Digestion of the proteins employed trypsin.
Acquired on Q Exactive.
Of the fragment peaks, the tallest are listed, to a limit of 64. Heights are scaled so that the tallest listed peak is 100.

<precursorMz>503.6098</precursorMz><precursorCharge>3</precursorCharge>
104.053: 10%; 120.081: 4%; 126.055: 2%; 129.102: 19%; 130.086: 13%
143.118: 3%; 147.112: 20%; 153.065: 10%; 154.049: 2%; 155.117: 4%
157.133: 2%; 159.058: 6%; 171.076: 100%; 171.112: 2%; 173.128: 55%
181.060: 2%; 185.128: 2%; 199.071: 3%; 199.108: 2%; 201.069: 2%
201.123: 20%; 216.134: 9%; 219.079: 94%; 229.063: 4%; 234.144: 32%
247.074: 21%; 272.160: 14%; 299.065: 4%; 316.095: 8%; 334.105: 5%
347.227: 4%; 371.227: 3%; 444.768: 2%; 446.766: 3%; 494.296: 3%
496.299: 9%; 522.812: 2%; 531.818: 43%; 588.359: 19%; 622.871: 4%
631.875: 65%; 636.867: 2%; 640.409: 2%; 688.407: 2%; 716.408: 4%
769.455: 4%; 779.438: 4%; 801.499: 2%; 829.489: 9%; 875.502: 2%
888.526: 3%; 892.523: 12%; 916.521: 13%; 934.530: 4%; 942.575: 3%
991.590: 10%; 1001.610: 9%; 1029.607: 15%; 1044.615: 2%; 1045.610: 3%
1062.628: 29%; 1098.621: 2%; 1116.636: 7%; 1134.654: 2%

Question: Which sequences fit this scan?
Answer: DMSIAVLREFLSK
Match probability: 99%
Lower-ranked matches: none in contention

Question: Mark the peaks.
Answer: imm. M = 104.053, imm. F = 120.081, y1-H2O = 129.102, y1-NH3 = 130.086, int AV-CO = 143.118, y1 = 147.112, int IA-CO = 157.133, int AV = 171.112, int SI-CO = 173.128, int IA = 185.128, int SI = 201.123, y2-H2O = 216.134, a2 = 219.079, b2-H2O = 229.063, y2 = 234.144, b2 = 247.074, int SIA = 272.160, b3-H2O = 316.095, b3 = 334.105, y3 = 347.227, int SIAV = 371.227, y7++ = 446.766, y4 = 494.296, y8++ = 496.299, y9-H2O++ = 522.812, y9++ = 531.818, y10++ = 588.359, y11-H2O++ = 622.871, y11++ = 631.875, y6 = 779.438, y7-NH3 = 875.502, y7 = 892.523, y8 = 991.590, y9-H2O = 1044.615, y9-NH3 = 1045.610, y9 = 1062.628

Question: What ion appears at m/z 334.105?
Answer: For m/z 334.105, the assignment is b3: the first 3 residues (DMS), charge 1+.

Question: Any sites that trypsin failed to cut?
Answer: The sequence shows 1: after R8.

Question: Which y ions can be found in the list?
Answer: y1, y2, y3, y4, y6, y7, y8, y9, y10 and y11.